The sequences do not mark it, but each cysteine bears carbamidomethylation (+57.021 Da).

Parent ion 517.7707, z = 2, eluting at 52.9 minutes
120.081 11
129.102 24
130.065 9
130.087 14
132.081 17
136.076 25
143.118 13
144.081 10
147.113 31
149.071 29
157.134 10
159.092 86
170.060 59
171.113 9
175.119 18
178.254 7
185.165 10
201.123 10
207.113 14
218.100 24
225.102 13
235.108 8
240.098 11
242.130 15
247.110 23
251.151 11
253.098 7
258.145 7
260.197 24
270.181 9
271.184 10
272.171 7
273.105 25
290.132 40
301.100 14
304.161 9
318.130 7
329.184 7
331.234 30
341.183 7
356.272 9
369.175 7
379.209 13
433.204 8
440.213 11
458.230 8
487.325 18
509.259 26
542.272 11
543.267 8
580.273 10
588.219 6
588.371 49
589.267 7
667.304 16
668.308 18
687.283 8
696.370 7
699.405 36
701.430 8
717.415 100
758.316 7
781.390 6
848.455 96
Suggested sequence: WMETGVALK (confidence 0.99)
Modified residues: none
Error: +0.2 ppm
Share of listed intensity explained: 51%
Residues whose order the peaks leave open: G5-V6
Identified fragments:
147.113,y1
260.197,y2
331.234,y3
487.325,y5
588.371,y6
717.415,y7
848.455,y8
318.130,b2
129.102,y1-H2O
130.087,y1-NH3
699.405,y7-H2O
290.132,a2
509.259,prec-NH3^2+
143.118,int. VA-CO
171.113,int. VA
258.145,int. TGV
329.184,int. TGVA
159.092,imm(W)
Probable co-eluting peptide: LHQYPELSFEER, 3+, precursor 516.59. Ions: y1 175.119, b2 251.151, y2 304.161, b3 379.209, y3 433.204, b4 542.272, y4 580.273, y5 667.304

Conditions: This one is from Moorella thermoacetica ATCC 39073. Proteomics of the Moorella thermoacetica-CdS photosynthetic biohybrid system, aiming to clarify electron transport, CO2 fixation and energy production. The peptides come from proteins digested with trypsin. The peptide ions were fragmented by HCD; the mass spectrometer was Orbitrap Fusion Lumos.